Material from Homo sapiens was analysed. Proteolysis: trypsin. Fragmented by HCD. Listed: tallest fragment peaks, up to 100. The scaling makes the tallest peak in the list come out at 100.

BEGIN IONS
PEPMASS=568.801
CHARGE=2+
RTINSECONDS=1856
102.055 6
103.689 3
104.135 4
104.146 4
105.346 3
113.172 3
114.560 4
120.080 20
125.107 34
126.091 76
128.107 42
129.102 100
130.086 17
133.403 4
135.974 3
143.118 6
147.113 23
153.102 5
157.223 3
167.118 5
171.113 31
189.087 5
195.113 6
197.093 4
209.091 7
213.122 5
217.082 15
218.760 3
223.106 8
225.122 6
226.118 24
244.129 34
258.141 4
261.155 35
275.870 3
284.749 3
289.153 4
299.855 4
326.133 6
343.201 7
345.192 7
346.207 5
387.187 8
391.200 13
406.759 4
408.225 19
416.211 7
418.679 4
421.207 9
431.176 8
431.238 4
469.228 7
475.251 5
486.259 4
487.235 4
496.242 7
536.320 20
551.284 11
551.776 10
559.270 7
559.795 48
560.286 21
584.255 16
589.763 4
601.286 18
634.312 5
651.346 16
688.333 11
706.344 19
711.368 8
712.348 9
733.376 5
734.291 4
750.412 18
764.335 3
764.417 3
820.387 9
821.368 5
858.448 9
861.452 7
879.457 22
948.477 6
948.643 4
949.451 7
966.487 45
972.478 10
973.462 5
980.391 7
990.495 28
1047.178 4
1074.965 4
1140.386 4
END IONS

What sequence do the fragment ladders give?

Neutral mass 1135.587 Da (precursor m/z 568.801, 2+).

The y ions, taken from the C-terminus, build up from water plus a proton (19.018):
y1 147.113: +128.095 = K
y2 261.155: +114.042 = N
y3 408.225: +147.070 = F
y4 536.320: +128.095 = K
y5 651.346: +115.026 = D
y6 750.412: +99.066 = V
y7 879.457: +129.045 = E
y8 966.487: +87.030 = S
Remaining mass between the last y ion and MH+: 170.11 = possibly A + V, or G + L/I (order not shown)

b series, read from the N-terminus, beginning at a proton (1.007):
b 171.113: +170.106 = possibly A + V, or G + L/I (order not shown)
b 258.141: +87.028 = S
b 387.187: +129.046 = E
b 486.259: +99.072 = V
b 601.286: +115.027 = D
b 990.495: +389.209 = residues not identified by this step
What remains between the final b ion and the whole peptide (MH+, less water)? 128.09 = K

The steps fix [170.106]SEVDKFNK, where a mass stands for residues that they leave open.

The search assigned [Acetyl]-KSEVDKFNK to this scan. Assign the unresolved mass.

170.106: [Acetyl]-K, 170.106 by calculation
Peptide mass: 1135.587 Da (calculated).

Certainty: 0.99
Peaks accounted for: 102.055 [immonium E], 120.080 [immonium F], 129.102 [y1-H2O], 130.086 [y1-NH3], 143.118 [a1], 147.113 [y1], 171.113 [b1], 189.087 [int SE-CO], 217.082 [int SE], 244.129 [y2-NH3], 258.141 [b2], 261.155 [y2], 387.187 [b3], 391.200 [y3-NH3], 408.225 [y3], 431.176 [int SEVD], 469.228 [b4-NH3], 486.259 [b4], 487.235 [b8-NH3(2+)], 536.320 [y4], 559.795 [p-H2O(2+)], 560.286 [p-NH3(2+)], 584.255 [b5-NH3], 601.286 [b5], 634.312 [y5-NH3], 651.346 [y5], 711.368 [b6-H2O], 712.348 [b6-NH3], 733.376 [y6-NH3], 750.412 [y6], 858.448 [b7-H2O], 861.452 [y7-H2O], 879.457 [y7], 948.477 [y8-H2O], 949.451 [y8-NH3], 966.487 [y8], 972.478 [b8-H2O], 973.462 [b8-NH3], 990.495 [b8]